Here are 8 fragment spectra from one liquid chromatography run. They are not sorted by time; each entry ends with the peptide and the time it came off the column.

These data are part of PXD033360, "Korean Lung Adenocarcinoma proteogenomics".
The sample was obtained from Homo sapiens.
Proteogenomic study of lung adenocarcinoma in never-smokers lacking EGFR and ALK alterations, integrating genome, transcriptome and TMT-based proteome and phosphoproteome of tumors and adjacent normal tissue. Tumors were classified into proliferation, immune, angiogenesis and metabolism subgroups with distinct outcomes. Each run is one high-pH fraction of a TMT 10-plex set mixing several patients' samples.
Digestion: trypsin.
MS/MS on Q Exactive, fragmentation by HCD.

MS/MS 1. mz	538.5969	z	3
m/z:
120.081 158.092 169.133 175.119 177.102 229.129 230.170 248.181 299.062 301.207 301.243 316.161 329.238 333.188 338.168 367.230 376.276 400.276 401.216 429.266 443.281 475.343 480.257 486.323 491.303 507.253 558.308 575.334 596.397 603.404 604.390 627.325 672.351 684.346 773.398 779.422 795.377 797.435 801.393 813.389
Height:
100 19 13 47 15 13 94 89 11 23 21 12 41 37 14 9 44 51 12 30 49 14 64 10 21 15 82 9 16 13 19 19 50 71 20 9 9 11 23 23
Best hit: (tmt)-VNDNEEGFFSAR
P(correct): 0.99
Peak annotations: immonium F 120.081, y1-17 158.092, y1 175.119, y2-17 229.129, intact tag 230.170, a1 301.243, y3-17 316.161, b1 329.238, y3 333.188, b2 443.281, y4 480.257, b3 558.308, y5 627.325, b4 672.351, y6 684.346, a5 773.398, y7-18 795.377, b5 801.393, y7 813.389
tR = 135.9 min

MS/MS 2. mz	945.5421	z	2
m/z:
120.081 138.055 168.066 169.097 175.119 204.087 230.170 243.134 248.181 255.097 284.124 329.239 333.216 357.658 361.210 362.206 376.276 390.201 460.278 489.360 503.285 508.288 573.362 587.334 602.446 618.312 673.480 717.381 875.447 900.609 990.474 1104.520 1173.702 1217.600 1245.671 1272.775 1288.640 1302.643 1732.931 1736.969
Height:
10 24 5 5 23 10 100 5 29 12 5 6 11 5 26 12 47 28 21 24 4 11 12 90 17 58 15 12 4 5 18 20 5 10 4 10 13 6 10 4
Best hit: (tmt)-C(cam)IDVGTDNIALLK(tmt)
P(correct): 0.99
Peak annotations: intact tag 230.170, a1 362.206, y1 376.276, b1 390.201, y2 489.360, b2 503.285, y3 602.446, b3 618.312, y4 673.480, b4 717.381, b6 875.447, y6 900.609, b7 990.474, b8 1104.520, y9 1173.702, b9 1217.600, y10 1272.775, b10 1288.640
tR = 161.1 min

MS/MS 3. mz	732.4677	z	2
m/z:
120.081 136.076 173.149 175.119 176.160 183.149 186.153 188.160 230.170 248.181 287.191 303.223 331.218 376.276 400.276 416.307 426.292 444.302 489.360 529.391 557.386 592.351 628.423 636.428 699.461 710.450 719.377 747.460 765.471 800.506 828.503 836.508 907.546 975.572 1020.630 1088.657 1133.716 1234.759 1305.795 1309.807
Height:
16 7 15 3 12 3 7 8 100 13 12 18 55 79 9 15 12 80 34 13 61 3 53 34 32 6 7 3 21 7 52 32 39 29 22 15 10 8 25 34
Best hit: (tmt)-TLLAAEFLK(tmt)
P(correct): 0.99
Peak annotations: immonium F 120.081, intact tag 230.170, a1 303.223, b1 331.218, y1 376.276, a2 416.307, b2-18 426.292, b2 444.302, y2 489.360, a3 529.391, b3 557.386, b4 628.423, y3 636.428, b5 699.461, y4-18 747.460, y4 765.471, a6 800.506, b6 828.503, y5 836.508, y6 907.546, b7 975.572, y7 1020.630, b8 1088.657, y8 1133.716
tR = 166.8 min

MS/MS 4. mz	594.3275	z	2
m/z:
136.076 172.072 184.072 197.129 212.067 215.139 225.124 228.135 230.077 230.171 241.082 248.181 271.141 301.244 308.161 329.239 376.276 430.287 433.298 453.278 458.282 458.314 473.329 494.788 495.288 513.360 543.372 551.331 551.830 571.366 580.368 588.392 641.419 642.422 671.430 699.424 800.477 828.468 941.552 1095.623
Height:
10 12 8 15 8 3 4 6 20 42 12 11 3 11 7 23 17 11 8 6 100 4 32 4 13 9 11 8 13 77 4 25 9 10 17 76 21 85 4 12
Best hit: (tmt)-LDLQEINN
P(correct): 0.95
Peak annotations: internal IN 228.135, y2-17 230.077, intact tag 230.171, a2 430.287, b2 458.282, a3 543.372, b3 571.366, a4 671.430, b4 699.424, a5 800.477, b5 828.468, b6 941.552
tR = 145.4 min

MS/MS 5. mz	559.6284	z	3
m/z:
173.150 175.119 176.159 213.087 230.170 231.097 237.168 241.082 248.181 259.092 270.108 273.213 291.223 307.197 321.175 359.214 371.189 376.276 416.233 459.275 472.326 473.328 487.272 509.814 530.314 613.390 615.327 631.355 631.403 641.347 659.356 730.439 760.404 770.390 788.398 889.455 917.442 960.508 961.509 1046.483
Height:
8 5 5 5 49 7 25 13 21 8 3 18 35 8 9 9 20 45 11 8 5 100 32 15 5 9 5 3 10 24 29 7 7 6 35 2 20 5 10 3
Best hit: (tmt)-EGAATEEEGTPK(tmt)
P(correct): 0.99
Peak annotations: internal TE-18 213.087, intact tag 230.170, internal TE 231.097, y2^2 237.168, internal EE-18 241.082, internal EE 259.092, y4-18^2 307.197, b1 359.214, y1 376.276, b2 416.233, a3 459.275, y2 473.328, b3 487.272, y4-18 613.390, y4 631.403, b5-18 641.347, b5 659.356, a6 760.404, b6-18 770.390, b6 788.398, b7 917.442, b8 1046.483
tR = 92.1 min

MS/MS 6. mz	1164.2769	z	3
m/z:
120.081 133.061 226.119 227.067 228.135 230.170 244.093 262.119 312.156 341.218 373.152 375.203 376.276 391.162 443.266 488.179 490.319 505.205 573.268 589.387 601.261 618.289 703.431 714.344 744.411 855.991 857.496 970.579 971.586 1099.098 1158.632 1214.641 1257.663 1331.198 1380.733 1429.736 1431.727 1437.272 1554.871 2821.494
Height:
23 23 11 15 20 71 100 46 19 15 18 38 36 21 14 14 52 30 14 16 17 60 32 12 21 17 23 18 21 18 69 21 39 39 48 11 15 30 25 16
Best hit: DQFNLIVFSTEATQWRPSLVPASAENVNK(tmt)
P(correct): 0.99
Peak annotations: immonium F 120.081, b2-17 227.067, internal NL 228.135, intact tag 230.170, b2 244.093, internal FN 262.119, internal NLI 341.218, b3-18 373.152, internal FNL 375.203, y1 376.276, b3 391.162, b4-17 488.179, y2 490.319, b4 505.205, y3 589.387, b5-17 601.261, b5 618.289, y4 703.431, b6-17 714.344, y14^2 855.991, y18^2 1099.098, y9 1158.632, y21^2 1257.663, y22^2 1331.198, y23^2 1380.733, y24^2 1437.272, y13 1554.871
tR = 174.8 min

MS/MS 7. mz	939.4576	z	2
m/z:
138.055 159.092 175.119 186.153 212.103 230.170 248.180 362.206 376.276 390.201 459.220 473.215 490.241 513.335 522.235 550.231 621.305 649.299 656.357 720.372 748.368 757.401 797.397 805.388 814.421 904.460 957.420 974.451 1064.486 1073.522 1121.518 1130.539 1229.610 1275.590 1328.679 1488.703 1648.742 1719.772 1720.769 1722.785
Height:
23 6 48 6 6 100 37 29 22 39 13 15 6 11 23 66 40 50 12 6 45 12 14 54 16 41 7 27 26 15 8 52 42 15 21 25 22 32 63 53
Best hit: (tmt)-C(cam)C(cam)VVGVC(cam)GPGLWER
P(correct): 0.99
Peak annotations: immonium W 159.092, y1 175.119, internal GPG 212.103, intact tag 230.170, a1 362.206, b1 390.201, y3-17 473.215, y3 490.241, a2 522.235, b2 550.231, a3 621.305, b3 649.299, a4 720.372, b4 748.368, y6 757.401, y7-17 797.397, b5 805.388, y7 814.421, b6 904.460, y8-17 957.420, y8 974.451, b7 1064.486, y9 1073.522, b8 1121.518, y10 1130.539, y11 1229.610, b10 1275.590, y12 1328.679, y13 1488.703
tR = 150.2 min

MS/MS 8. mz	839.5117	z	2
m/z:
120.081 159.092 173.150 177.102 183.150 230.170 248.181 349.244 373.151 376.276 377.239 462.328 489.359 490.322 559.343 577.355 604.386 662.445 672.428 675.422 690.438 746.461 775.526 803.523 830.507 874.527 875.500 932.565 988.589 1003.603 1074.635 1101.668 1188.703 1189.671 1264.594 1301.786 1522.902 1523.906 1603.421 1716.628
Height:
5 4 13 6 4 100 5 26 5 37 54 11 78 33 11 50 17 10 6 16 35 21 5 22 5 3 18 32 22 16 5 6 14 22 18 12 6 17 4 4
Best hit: (tmt)-FLSLLEAADLK(tmt)
P(correct): 0.99
Peak annotations: immonium F 120.081, intact tag 230.170, a1 349.244, y1 376.276, b1 377.239, a2 462.328, y2 489.359, b2 490.322, b3-18 559.343, b3 577.355, y3 604.386, a4 662.445, b4-18 672.428, y4 675.422, b4 690.438, y5 746.461, a5 775.526, b5 803.523, prec-18^2 830.507, y6 875.500, b6 932.565, y7 988.589, b7 1003.603, b8 1074.635, y8 1101.668, y9 1188.703, b9 1189.671, y10 1301.786
tR = 178.6 min